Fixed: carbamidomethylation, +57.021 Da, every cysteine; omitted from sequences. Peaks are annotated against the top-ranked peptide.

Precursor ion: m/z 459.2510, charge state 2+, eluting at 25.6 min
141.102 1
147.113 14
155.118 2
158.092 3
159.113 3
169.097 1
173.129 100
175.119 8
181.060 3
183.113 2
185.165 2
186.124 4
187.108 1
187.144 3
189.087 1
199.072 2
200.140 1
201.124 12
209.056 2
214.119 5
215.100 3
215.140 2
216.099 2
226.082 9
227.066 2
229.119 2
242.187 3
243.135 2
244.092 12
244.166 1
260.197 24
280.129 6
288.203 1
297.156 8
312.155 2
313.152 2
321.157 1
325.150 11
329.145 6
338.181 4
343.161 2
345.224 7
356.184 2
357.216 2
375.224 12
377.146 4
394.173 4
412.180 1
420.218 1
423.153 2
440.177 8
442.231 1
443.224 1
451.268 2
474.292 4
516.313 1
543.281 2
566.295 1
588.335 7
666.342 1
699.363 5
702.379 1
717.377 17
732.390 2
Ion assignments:
| m/z | ion |
|---|---|
| 147.11 | y1 |
| 260.20 | y2 |
| 375.22 | y3 |
| 474.29 | y4 |
| 588.34 | y5 |
| 717.38 | y6 |
| 201.12 | b2 |
| 543.28 | b5 |
| 242.19 | y2-H2O |
| 357.22 | y3-H2O |
| 699.36 | y6-H2O |
| 183.11 | b2-H2O |
| 312.16 | b3-H2O |
| 173.13 | a2 |
| 186.12 | internal NV-CO |
| 214.12 | internal NV |
| 215.14 | internal IE-CO |
| 216.10 | internal EN-CO |
| 226.08 | internal EN-H2O |
| 229.12 | internal DL |
| 243.14 | internal IE |
| 244.09 | internal EN |
| 325.15 | internal ENV-H2O |
| 329.15 | internal NVD |
| 343.16 | internal ENV |
| 442.23 | internal NVDL |
ID: SIENVDLK
How sure: high
Modified residues: none
Elemental formula: C39H68N10O15
Theoretical neutral mass: 916.4866 Da
Precursor error: +1.0 ppm
Backbone bonds with an ion: 6 of 7
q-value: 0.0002
Protein: Phosphoglycerate kinase (MMYC01_206016, A0A175W3X8)
Residues: 8-15
Precursor neutral mass: 916.487 Da
Residues whose order the peaks leave open: S1-I2

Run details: The sample originates from Madurella mycetomatis. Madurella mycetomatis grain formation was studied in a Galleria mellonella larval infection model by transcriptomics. Sample details: strain: MM55; material: mycelia; treatment: iron limitation; time: 7 days; medium: iron-deplete yeast nitrogen base with glucose and glutamine, pH 6.5; extract: SDS lysate, FASP tryptic digest. The protease here was trypsin. Fragmentation was carried out by HCD, with Q Exactive as the instrument.